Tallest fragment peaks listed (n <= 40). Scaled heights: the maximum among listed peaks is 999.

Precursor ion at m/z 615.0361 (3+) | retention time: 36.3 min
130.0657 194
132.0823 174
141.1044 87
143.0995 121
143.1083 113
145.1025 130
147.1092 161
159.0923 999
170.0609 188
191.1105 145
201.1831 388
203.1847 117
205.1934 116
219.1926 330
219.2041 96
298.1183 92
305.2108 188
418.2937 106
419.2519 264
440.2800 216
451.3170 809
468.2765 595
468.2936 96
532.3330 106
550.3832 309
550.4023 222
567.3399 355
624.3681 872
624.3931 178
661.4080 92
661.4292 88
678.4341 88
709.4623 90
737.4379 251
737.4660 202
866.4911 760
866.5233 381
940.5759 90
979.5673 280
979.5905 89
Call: [+304.2054]-YVGIELWQVK[+304.2054] (0.99)
Modified residues: an iTRAQ 8-plex tag on the N-terminus and an iTRAQ 8-plex tag on K10
Chemical formula: C74[13C]14H139N19[15N]2O21
Share of listed intensity explained: 57%
Cleavages seen: 9 of 9
Precursor neutral mass: 1842.086 Da
Residues the ladder does not order: none
Annotated peaks:
130.0657 194 none
132.0823 174 none
141.1044 87 none
143.0995 121 none
143.1083 113 none
145.1025 130 none
147.1092 161 none
159.0923 999 Imm-W
170.0609 188 none
191.1105 145 none
201.1831 388 none
203.1847 117 none
205.1934 116 none
219.1926 330 none
219.2041 96 none
298.1183 92 none
305.2108 188 cleaved tag
418.2937 106 none
419.2519 264 none
440.2800 216 a1
451.3170 809 y1
468.2765 595 b1
468.2936 96 none
532.3330 106 none
550.3832 309 y2
550.4023 222 none
567.3399 355 b2
624.3681 872 b3
624.3931 178 none
661.4080 92 y3-NH3
661.4292 88 none
678.4341 88 y3
709.4623 90 none
737.4379 251 b4
737.4660 202 none
866.4911 760 b5
866.5233 381 none
940.5759 90 none
979.5673 280 b6
979.5905 89 none

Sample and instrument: Sample origin: Arachis hypogaea. Conditions of this sample: run type: fraction series; material: shell; extract: high-pH reversed-phase peptide fraction; itraq channels: mixed treatment conditions. Enzyme used for proteolysis: trypsin. What were the spectra measured on? TripleTOF 5600.